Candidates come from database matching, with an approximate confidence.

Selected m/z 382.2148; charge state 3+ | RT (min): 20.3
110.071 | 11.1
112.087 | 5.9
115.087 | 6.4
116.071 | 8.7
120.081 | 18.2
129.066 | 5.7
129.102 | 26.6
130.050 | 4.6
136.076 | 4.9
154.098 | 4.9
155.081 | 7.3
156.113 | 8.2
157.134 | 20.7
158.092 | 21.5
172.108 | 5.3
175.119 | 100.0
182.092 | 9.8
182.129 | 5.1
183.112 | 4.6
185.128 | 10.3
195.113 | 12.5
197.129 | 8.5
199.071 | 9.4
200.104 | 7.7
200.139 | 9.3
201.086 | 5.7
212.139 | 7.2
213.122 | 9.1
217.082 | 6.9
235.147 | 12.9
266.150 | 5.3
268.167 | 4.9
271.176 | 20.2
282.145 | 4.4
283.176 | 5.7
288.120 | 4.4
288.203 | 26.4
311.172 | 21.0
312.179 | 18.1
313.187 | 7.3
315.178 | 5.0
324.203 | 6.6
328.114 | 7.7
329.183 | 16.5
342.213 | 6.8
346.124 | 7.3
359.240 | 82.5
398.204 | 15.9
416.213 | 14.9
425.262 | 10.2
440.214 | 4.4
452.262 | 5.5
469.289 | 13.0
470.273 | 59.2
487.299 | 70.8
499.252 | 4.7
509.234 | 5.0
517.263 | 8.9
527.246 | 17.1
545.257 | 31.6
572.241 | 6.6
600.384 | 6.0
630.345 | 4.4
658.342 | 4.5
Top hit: KAESEIQAIR (confidence 0.99)
Chemical formula: C48H85N15O17
Precursor mass error: -1.9 ppm
Order taken from the database: K1-A2
Marked peaks: 175.12 (y1), 288.20 (y2), 359.24 (y3), 487.30 (y4), 600.38 (y5), 200.14 (b2), 329.18 (b3), 416.21 (b4), 545.26 (b5), 658.34 (b6), 158.09 (y1-NH3), 271.18 (y2-NH3), 342.21 (y3-NH3), 469.29 (y4-H2O), 470.27 (y4-NH3), 182.13 (b2-H2O), 183.11 (b2-NH3), 311.17 (b3-H2O), 398.20 (b4-H2O), 527.25 (b5-H2O), 517.26 (a5), 630.35 (a6), 157.13 (internal AI-CO), 172.11 (internal QA-CO), 185.13 (internal AI), 199.07 (internal ES-H2O), 200.10 (internal QA), 201.09 (internal AE), 217.08 (internal ES), 288.12 (internal AES), 313.19 (internal IQA), 328.11 (internal ESE-H2O), 346.12 (internal ESE), 112.09 (imm R-NH3)

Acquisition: The sample: run type: standard. Which fragmentation method? HCD. Material: synthetic peptides.